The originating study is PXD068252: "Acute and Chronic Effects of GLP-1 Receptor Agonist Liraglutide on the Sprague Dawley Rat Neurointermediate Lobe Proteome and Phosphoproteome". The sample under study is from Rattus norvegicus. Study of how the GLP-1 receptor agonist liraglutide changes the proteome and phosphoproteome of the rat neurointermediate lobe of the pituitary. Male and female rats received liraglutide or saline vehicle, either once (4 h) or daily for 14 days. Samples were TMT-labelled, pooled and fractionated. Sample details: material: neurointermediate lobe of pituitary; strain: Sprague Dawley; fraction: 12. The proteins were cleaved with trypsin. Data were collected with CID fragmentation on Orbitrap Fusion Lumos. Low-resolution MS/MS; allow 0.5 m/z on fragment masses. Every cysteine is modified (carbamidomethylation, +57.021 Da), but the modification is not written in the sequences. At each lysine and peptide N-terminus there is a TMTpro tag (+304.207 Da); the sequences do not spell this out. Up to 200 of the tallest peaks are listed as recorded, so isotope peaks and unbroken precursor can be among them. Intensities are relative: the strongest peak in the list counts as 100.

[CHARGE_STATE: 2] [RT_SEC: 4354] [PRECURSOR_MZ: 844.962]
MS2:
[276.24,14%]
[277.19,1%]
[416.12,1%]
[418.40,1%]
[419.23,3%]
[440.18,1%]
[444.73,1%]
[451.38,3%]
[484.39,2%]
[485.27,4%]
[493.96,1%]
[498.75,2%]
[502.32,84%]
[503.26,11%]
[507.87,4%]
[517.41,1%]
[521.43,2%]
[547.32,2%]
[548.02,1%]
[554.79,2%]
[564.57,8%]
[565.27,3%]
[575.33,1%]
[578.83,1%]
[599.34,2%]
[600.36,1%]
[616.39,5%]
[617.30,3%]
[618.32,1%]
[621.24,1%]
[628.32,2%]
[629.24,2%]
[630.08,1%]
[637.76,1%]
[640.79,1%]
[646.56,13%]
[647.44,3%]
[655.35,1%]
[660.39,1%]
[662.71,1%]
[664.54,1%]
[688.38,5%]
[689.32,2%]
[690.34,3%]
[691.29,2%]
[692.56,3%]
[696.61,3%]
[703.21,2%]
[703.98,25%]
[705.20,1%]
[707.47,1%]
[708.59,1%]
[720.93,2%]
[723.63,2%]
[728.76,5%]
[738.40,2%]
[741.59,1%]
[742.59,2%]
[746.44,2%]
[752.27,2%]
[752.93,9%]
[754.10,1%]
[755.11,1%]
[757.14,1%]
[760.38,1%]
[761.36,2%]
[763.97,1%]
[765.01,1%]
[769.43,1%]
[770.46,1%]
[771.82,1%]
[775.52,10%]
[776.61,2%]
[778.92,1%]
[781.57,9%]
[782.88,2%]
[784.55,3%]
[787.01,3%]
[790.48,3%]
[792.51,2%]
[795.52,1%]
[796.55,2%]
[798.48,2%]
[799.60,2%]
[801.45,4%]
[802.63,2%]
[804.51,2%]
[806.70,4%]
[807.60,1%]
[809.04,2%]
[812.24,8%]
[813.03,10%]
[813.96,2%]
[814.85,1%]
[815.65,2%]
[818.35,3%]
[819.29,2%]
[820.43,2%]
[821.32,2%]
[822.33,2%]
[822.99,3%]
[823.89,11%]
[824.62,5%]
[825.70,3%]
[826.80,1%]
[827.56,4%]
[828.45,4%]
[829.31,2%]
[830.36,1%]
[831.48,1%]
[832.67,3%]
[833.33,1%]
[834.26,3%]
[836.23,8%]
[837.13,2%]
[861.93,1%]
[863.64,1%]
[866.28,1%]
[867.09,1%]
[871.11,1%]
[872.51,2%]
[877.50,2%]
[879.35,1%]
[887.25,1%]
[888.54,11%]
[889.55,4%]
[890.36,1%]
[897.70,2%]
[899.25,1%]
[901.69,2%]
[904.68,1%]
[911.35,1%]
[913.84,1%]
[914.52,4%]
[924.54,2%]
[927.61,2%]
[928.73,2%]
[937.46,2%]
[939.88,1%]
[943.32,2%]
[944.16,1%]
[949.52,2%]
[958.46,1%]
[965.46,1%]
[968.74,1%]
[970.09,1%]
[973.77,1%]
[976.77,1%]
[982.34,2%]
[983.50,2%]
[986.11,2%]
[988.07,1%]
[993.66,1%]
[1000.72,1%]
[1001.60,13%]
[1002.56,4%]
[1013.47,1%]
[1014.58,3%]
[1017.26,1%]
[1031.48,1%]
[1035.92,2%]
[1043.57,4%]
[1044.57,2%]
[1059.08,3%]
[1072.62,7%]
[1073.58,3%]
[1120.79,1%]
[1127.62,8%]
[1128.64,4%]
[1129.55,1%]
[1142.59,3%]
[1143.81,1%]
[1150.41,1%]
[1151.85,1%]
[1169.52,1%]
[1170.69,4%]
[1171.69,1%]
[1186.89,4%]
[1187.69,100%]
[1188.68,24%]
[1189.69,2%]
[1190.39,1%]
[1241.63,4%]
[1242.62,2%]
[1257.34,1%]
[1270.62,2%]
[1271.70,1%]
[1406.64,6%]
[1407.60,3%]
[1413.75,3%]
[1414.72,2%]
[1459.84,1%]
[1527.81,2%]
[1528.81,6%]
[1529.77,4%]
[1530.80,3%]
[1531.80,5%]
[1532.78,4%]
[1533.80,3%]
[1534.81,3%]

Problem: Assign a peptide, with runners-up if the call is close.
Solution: NQVELIADPETR (confidence 99%)

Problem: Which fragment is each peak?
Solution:
1187.69  b8
502.32  y4
1188.68  b8 isotope
276.24  y2
1001.60  b6
646.56  b3
503.26  y4 isotope
888.54  b5
775.52  b4
836.23  precursor-H2O(2+)
1072.62  b7
688.38  y6
485.27  y4-NH3
1043.57  y9
914.52  y8
889.55  b5 isotope
1170.69  b8-NH3
801.45  y7
1002.56  b6 isotope
1413.75  b10
647.44  b3 isotope
1073.58  b7 isotope
419.23  b1
617.30  y5
1142.59  y10
802.63  y7 isotope
599.34  y5-H2O
484.39  y4-H2O
547.32  b2
776.61  b4 isotope
689.32  y6 isotope
1414.72  b10 isotope
1044.57  y9 isotope
618.32  y5 isotope
1171.69  b8-NH3 isotope

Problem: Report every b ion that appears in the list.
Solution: b1, b2, b3, b4, b5, b6, b7, b8 and b10.

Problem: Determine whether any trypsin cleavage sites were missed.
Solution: There are none.

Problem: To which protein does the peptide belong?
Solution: Polynucleotide kinase 3'-phosphatase (Pnkp, A0A0G2JUH4), residues 49 to 60.

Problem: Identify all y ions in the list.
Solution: y2, y4, y5, y6, y7, y8, y9 and y10.